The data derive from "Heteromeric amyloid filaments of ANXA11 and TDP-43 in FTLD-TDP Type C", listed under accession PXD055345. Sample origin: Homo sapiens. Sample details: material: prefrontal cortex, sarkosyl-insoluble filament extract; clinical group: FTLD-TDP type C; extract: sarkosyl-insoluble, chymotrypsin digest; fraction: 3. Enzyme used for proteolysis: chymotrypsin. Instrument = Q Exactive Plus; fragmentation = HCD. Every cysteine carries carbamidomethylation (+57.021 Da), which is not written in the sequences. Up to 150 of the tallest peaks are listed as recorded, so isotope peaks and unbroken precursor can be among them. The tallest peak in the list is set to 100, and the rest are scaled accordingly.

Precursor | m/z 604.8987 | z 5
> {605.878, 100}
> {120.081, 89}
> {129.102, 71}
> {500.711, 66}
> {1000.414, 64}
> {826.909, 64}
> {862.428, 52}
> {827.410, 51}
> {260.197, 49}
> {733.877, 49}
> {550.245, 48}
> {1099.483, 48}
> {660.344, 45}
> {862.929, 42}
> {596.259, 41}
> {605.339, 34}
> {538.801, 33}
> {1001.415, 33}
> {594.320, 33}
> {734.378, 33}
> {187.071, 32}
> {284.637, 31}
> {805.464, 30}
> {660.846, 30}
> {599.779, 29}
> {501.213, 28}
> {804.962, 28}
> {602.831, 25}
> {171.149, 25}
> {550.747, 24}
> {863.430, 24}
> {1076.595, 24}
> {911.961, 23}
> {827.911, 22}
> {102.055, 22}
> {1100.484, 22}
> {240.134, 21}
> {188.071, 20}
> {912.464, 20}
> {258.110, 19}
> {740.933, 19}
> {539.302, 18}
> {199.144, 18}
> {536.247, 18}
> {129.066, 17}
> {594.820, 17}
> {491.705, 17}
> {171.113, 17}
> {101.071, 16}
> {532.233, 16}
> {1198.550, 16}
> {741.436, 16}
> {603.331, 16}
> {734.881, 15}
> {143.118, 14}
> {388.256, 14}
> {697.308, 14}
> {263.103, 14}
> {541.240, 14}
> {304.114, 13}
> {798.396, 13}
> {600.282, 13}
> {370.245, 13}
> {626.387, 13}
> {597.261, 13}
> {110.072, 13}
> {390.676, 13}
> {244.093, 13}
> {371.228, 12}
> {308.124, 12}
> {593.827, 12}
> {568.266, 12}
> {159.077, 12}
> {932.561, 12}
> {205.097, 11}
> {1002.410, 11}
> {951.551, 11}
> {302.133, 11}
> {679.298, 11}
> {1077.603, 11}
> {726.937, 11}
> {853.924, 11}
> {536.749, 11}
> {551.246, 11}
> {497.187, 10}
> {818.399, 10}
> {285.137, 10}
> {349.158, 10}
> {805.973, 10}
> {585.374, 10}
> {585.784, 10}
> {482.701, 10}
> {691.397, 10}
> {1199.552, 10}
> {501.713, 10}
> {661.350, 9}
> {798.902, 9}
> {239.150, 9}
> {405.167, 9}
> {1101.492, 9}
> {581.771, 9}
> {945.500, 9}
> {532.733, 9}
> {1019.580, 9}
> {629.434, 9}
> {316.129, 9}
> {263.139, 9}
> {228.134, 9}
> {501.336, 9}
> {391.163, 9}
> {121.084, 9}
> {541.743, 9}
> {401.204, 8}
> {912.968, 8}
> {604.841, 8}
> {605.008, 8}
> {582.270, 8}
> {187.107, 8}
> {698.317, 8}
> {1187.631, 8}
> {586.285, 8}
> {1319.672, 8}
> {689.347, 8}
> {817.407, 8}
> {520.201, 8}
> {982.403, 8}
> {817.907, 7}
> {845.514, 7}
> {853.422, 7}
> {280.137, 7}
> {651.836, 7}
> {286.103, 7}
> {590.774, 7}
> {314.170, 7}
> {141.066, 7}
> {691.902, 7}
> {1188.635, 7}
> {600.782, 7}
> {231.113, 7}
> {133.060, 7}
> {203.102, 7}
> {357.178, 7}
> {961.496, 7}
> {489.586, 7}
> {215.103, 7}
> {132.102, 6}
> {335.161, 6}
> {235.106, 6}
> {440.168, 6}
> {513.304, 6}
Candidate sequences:
- AAHCGVTTSDVVVAGEFDQGSSSEKIQKL	99%
Mods: only the fixed ones | Calculated monoisotopic mass: 3019.4557 Da | Error: +0.5 ppm | Intensity explained: 74% | Observed mass: 3019.457 Da | Order not fixed by the main ion series: A1-H3, T8-D10, S23-E24
Labelled peaks: 101.071 immonium Q | 102.055 immonium E | 110.072 immonium H | 120.081 immonium F | 121.084 immonium F M+1 | 129.066 internal AG | 132.102 y1 | 143.118 internal VA-CO | 159.077 internal GE-CO | 171.113 internal VA | 171.149 internal VV-CO | 187.071 internal GE | 187.107 internal DV-CO | 199.144 internal VV | 203.102 internal TT | 215.103 internal DV | 228.134 internal VAG | 235.106 internal FD-CO | 244.093 internal DQ | 258.110 internal AGE | 260.197 y2 | 263.103 internal FD | 280.137 b3 | 286.103 internal TSD-H2O | 302.133 internal SDV | 304.114 internal TSD | 314.170 internal DVV | 349.158 b7^2 | 357.178 internal VAGE | 370.245 y3-H2O | 371.228 y3-NH3 | 388.256 y3 | 390.676 b8-H2O^2 | 391.163 internal FDQ | 401.204 internal SDVV | 440.168 b4 | 489.586 y13^3 | 491.705 b10-H2O^2 | 497.187 b5 | 500.711 b10^2 | 501.213 b10^2 M+1 | 501.336 y4 | 501.713 b10^2 M+2 | 520.201 internal EFDQ | 538.801 y10^2 | 539.302 y10^2 M+1 | 541.240 b11-H2O^2 | 541.743 b11-H2O^2 M+1 | 550.245 b11^2 | 550.747 b11^2 M+1 | 551.246 b11^2 M+2 | 568.266 a6 | 590.774 b12-H2O^2 | 593.827 y11-H2O^2 | 594.320 y11-NH3^2 | 594.820 y11-NH3^2 M+1 | 596.259 b6 | 597.261 b6 M+1 | 599.779 b12^2 | 600.282 b12^2 M+1 | 600.782 b12^2 M+2 | 602.831 y11^2 | 603.331 y11^2 M+1 | 629.434 y5 | 651.836 y12-NH3^2 | 660.344 y12^2 | 660.846 y12^2 M+1 | 661.350 y12^2 M+2 | 679.298 b7-H2O | 697.308 b7 | 698.317 b7 M+1 | 733.877 y13^2 | 734.378 y13^2 M+1 | 734.881 y13^2 M+2 | 798.396 y14^2 | 798.902 y14^2 M+1 | 818.399 y15-NH3^2 | 826.909 y15^2 | 827.410 y15^2 M+1 | 827.911 y15^2 M+2 | 845.514 y7 | 853.422 y16-H2O^2 | 853.924 y16-H2O^2 M+1 | 862.428 y16^2 | 862.929 y16^2 M+1 | 863.430 y16^2 M+2 | 911.961 y17^2 | 912.464 y17^2 M+1 | 912.968 y17^2 M+2 | 961.496 y18^2 | 982.403 b10-H2O | 1000.414 b10 | 1001.415 b10 M+1 | 1002.410 b10 M+2 | 1019.580 y9 | 1076.595 y10 | 1077.603 y10 M+1 | 1099.483 b11 | 1100.484 b11 M+1 | 1101.492 b11 M+2 | 1187.631 y11-NH3 | 1188.635 y11-NH3 M+1 | 1198.550 b12 | 1199.552 b12 M+1 | 1319.672 y12